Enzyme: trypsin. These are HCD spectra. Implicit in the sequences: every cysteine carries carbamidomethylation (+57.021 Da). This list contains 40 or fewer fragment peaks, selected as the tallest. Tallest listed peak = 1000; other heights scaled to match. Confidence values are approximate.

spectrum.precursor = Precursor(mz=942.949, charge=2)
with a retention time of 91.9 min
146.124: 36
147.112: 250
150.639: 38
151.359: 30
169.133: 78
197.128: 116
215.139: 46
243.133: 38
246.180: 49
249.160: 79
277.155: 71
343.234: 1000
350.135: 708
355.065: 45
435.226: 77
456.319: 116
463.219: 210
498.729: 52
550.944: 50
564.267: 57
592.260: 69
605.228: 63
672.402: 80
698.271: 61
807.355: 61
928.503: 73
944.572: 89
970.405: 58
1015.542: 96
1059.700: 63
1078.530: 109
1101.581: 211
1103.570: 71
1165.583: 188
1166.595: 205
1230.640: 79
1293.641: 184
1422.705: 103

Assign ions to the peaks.
y1 +K at 147.112, y2 +V at 246.180, y3 +P at 343.234, y4 +I at 456.319, y6 +SE at 672.402, y10 at 1078.530, y11 +S at 1165.583, y12 +Q at 1293.641, y13 +E at 1422.705, b3 +ADY at 350.135, b4 +L at 463.219, b5 +E at 592.260, b7 +QS at 807.355, y11-CH4SO at 1101.581, a4 at 435.226, a5 at 564.267, int. PV-CO at 169.133, int. PV at 197.128, int. LE-CO at 215.139, int. LE at 243.133, int. YL-CO at 249.160, int. YL at 277.155, y11 isotope at 1166.595

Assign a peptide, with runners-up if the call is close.
* ADYLEQSSTM[+15.9949]ASEIPVK, 99%

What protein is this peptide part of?
2-oxoadipate dioxygenase/decarboxylase (B9G79_07120, A0A1Z3N7B6, Bdellovibrio bacteriovorus), residues 204 to 220; number of other genes with the same peptide: 3.

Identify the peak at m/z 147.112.
It is y1 at m/z 147.112: the last residue (K), charge 1+.

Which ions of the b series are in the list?
b3, b4, b5 and b7.